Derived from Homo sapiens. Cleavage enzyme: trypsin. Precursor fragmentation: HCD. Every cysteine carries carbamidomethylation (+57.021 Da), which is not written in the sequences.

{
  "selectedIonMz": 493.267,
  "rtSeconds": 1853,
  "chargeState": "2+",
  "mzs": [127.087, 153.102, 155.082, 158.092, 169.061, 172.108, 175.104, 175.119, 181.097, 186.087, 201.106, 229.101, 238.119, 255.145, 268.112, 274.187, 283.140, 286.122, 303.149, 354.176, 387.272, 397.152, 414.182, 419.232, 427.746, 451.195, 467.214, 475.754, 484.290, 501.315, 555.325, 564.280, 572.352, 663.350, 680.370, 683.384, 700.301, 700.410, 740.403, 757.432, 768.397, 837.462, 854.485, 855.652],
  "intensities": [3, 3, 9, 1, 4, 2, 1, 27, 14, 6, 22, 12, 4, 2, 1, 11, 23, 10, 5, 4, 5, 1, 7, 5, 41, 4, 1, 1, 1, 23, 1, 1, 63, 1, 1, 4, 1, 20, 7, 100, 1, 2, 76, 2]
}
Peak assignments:
  127.087 internal PG-CO
  155.082 internal PG
  158.092 y1-NH3
  175.119 y1
  186.087 internal GQ
  201.106 a2
  229.101 b2
  268.112 b3-H2O
  274.187 y2
  283.140 internal PGQ
  286.122 b3
  354.176 internal PGQA
  387.272 y3
  397.152 b4-NH3
  414.182 b4
  419.232 y8-NH3 2+
  427.746 y8 2+
  484.290 y4-NH3
  501.315 y4
  555.325 y5-NH3
  572.352 y5
  683.384 y6-NH3
  700.410 y6
  740.403 y7-NH3
  757.432 y7
  837.462 y8-NH3
  854.485 y8
Hits:
  MPGQANLVR	0.99
Molecular formula: C41H72N14O12S
Monoisotopic mass: 984.5175 Da
Matched intensity: 91%
Protein's organism: Homo sapiens